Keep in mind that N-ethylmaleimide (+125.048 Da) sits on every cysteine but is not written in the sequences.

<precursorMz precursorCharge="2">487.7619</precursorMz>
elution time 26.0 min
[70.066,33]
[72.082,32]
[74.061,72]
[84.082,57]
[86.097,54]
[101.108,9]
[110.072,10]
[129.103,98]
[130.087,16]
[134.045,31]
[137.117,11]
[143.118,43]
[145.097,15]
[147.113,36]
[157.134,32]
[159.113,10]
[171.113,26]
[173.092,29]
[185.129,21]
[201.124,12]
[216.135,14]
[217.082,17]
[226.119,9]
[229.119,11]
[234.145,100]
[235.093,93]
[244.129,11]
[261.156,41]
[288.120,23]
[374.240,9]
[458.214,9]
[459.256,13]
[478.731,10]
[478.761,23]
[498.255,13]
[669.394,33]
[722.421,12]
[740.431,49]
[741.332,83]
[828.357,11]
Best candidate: KTGATPLATD (strong, 90%)
Mods: none | Calculated mass: 973.5080 Da | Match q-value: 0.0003 | Protein's organism: Drosophila melanogaster
Peak labels:
* 134.045 = y1
* 235.093 = y2
* 459.256 = b5
* 669.394 = b7
* 740.431 = b8
* 217.082 = y2-H2O
* 288.120 = y3-H2O
* 498.255 = y5-H2O
* 722.421 = b8-H2O
* 101.108 = a1
* 478.761 = p-H2O++
* 70.066 = imm(P)
* 74.061 = imm(T)
* 84.082 = imm(K-NH3)
* 86.097 = imm(L/I)

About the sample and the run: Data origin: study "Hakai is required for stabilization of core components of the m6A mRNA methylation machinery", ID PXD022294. The origin of the sample is Drosophila melanogaster. The sample: strain: S2R+; material: cells; silac mix: Hakai knockdown (heavy) vs lacZ control knockdown (light), forward. The protease used was trypsin. Instrument: Q Exactive Plus, HCD.